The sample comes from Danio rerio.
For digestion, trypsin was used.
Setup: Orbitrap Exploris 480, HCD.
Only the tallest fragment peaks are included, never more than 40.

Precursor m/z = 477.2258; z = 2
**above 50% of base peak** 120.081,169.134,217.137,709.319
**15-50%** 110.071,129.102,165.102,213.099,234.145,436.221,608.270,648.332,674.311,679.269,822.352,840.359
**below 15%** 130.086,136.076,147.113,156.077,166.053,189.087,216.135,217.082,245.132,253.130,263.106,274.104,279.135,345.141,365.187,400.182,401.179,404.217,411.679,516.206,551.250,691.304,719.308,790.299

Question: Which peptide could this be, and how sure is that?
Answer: IMTGDAMSK (0.99)

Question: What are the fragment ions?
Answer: y1 +K (147.113); y2 +S (234.145); y3 +M (365.187); y4 +A (436.221); y5 +D (551.250); y6 +G (608.270); y7 +T (709.319); y8 +M (840.359); b2 +IM (245.132); y1-H2O (129.102); y1-NH3 (130.086); y2-H2O (216.135); y7-H2O (691.304); y8-H2O (822.352); y8-H2O++ (411.679); a2 (217.137); int. TGD (274.104); int. TGDA (345.141)

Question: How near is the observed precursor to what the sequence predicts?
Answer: +1.3 ppm, based on a calculated m/z of 477.2252.

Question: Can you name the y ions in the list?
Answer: y1, y2, y3, y4, y5, y6, y7 and y8.

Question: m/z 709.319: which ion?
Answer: You are looking at y7 at m/z 709.319, which corresponds to the last 7 residues (TGDAMSK), charge 1+.